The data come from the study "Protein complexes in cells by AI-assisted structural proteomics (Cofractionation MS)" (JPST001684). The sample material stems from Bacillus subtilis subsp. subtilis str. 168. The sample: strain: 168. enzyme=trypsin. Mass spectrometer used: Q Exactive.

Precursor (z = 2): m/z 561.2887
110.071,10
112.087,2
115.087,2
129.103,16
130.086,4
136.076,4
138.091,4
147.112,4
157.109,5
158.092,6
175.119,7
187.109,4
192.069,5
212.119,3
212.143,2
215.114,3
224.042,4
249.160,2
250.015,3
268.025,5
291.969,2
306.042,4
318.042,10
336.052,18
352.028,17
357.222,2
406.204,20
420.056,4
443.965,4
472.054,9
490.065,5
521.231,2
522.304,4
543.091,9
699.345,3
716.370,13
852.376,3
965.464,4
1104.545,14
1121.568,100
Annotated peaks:
y1 +R 175.119
y4 +SSG 406.204
y5 +D 521.231
y8 +SPF 852.376
y9 +I 965.464
b3 +RIS 357.222
b6 +PFD 716.370
y1-H2O 157.109
y1-NH3 158.092
y2-NH3 215.114
b6-NH3 699.345
p 1121.568
imm R-NH3 112.087
Sequence: RISPFDSSGR [0.99]
Monoisotopic mass: 1120.5625 Da
Bond coverage: 6 of 9
Observed mass: 1120.563 Da
Order taken from the database: P4-F5, S7-G9